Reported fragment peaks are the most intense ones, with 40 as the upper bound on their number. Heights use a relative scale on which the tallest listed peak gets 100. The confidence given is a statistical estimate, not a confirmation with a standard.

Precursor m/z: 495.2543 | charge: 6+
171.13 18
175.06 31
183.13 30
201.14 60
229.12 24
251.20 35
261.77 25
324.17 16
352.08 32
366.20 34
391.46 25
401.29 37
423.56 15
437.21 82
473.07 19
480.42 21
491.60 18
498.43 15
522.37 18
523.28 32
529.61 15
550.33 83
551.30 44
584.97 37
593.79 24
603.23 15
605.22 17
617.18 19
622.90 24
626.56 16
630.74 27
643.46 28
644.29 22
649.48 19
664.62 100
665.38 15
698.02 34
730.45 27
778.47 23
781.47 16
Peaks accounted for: none made
Assignment: not identified
Measured neutral mass: 2965.482 Da

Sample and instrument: The sample was prepared from Homo sapiens. The study asks whether the mitochondrial fission GTPase Drp1 is phosphorylated at S579 by ERK2 kinase. Purified recombinant wild-type Drp1 or an S600D phosphomimetic mutant was phosphorylated in vitro by ERK2 and analysed by mass spectrometry to identify phosphorylation sites. Experimental condition: material: purified recombinant Drp1 protein; extract: in-gel trypsin digest. These spectra were measured on Orbitrap Fusion. Expect fragment mass errors of up to 0.5 m/z.